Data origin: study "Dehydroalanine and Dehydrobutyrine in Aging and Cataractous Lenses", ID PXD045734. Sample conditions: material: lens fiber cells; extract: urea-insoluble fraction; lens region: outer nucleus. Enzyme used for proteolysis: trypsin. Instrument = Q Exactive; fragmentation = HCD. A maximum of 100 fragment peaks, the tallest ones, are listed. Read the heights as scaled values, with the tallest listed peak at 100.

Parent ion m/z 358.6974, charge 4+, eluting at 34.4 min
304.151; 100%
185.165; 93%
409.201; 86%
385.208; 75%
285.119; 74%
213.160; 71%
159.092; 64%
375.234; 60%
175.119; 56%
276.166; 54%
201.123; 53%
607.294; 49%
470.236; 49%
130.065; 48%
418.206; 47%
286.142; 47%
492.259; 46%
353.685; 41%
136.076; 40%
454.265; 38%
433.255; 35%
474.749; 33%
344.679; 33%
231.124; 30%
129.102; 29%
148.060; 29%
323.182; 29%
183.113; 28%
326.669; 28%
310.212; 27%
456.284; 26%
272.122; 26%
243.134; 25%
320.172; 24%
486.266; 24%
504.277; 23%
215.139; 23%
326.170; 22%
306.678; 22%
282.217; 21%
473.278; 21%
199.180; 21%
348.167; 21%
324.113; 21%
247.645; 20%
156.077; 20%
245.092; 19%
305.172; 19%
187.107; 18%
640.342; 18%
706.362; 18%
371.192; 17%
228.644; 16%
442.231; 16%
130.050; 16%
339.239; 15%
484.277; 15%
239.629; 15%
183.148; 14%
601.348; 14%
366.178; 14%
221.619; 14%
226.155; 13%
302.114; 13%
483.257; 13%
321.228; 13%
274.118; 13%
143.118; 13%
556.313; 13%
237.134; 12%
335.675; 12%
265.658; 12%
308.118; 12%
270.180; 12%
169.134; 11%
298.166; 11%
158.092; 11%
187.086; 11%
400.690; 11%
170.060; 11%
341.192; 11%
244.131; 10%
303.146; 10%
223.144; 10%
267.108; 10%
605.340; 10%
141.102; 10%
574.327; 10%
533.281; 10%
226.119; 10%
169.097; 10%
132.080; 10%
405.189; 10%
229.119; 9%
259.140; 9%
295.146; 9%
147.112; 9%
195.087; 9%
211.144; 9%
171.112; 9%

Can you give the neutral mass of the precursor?
Applying (m/z − 1.00728) × 4 yields 1430.760 Da.

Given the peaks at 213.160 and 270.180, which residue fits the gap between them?
The match is glycine (G): gap 57.020, residue mass 57.021.

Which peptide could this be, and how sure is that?
VLGDVIEVHGKHE (0.99)

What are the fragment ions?
y_1 148.060 | y_2 285.119 | y_4 470.236 | y_5 607.294 | y_5^2+ 304.151 | y_6 706.362 | y_6^2+ 353.685 | y_7^2+ 418.206 | y_8^2+ 474.749 | b_2 213.160 | b_3 270.180 | b_4 385.208 | b_5 484.277 | b_11^2+ 574.327 | y_1-18 130.050 | y_2-18 267.108 | y_5-18^2+ 295.146 | y_6-18^2+ 344.679 | y_7-18^2+ 409.201 | a_2 185.165 | a_5 456.284 | internal GDV 272.122 | internal LGD 286.142 | internal HGK 323.182 | internal EVH-18 348.167 | internal EVH 366.178

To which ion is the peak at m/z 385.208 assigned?
m/z: 385.208 | Ion: b_4 | Description: the first 4 residues (VLGD), charge 1+

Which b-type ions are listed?
b2, b3, b4, b5 and b11.